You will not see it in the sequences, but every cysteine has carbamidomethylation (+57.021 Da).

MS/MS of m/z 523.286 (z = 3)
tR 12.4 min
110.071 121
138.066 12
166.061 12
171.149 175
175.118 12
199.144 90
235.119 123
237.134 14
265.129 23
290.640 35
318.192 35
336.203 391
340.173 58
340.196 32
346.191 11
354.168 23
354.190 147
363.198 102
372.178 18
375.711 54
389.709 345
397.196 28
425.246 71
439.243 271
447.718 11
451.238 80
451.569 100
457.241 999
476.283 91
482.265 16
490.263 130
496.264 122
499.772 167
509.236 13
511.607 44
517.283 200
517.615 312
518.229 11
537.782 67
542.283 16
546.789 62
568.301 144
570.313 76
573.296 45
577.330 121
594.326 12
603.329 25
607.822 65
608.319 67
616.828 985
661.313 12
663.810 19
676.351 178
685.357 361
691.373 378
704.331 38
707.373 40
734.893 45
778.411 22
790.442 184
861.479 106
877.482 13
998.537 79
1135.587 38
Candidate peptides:
1) VVHPHHAVNTISTR | 0.99
Modified residues: none
Formula: C68H110N24O19
Calculated monoisotopic mass: 1566.8379 Da
Matched intensity: 91%
Order taken from the database: S12-T13
Fragment annotation: 175.118 = y1 +R; 363.198 = y3 +ST; 476.283 = y4 +I; 577.330 = y5 +T; 691.373 = y6 +N; 346.191 = y6++; 790.442 = y7 +V; 861.479 = y8 +A; 998.537 = y9 +H; 499.772 = y9++; 1135.587 = y10 +H; 568.301 = y10++; 616.828 = y11++ +P; 685.357 = y12++ +H; 457.241 = y12+++; 734.893 = y13++ +V; 490.263 = y13+++; 199.144 = b2 +VV; 336.203 = b3 +H; 570.313 = b5 +PH; 707.373 = b6 +H; 354.190 = b6++; 778.411 = b7 +A; 389.709 = b7++; 877.482 = b8 +V; 439.243 = b8++; 496.264 = b9++ +N; 546.789 = b10++ +T; 603.329 = b11++ +I; 607.822 = y11-H2O++; 608.319 = y11-NH3++; 676.351 = y12-H2O++; 318.192 = b3-H2O; 537.782 = b10-H2O++; 594.326 = b11-H2O++; 171.149 = a2; 517.283 = precursor-H2O+++; 517.615 = precursor-NH3+++; 235.119 = HP internal; 237.134 = VH internal; 372.178 = HPH internal; 509.236 = HPHH internal; 542.283 = PHHAV internal; 110.071 = H immonium

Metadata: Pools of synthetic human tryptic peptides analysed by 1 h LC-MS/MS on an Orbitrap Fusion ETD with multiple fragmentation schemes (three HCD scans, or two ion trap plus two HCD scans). Conditions of this sample: run type: standard. The data were collected using HCD fragmentation. Sample: chemically synthesised peptides.